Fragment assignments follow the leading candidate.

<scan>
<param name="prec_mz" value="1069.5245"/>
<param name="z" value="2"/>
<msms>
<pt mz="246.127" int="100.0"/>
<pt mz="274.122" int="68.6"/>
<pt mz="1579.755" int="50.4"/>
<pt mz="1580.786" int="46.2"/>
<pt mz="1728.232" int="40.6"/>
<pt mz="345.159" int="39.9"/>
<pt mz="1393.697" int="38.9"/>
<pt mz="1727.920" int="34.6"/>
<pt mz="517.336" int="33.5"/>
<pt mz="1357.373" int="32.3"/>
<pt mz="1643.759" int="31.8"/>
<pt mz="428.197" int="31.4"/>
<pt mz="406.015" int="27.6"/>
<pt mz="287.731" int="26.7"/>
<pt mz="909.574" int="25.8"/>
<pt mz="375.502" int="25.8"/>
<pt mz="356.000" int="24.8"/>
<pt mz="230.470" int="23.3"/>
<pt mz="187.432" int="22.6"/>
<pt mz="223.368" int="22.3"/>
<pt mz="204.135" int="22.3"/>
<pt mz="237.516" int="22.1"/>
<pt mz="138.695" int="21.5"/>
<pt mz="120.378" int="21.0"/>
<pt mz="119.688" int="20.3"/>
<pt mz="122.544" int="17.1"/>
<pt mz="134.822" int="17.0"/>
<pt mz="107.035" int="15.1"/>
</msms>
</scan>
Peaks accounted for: no assignments
Rank 1: unassigned

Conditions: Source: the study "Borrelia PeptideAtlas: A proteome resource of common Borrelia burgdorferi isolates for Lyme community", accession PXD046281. This one is from Borreliella burgdorferi. The sample: run type: fraction series; strain: B31-5A4; extract: total proteome, high pH reversed-phase fractionation; fraction: fraction 1.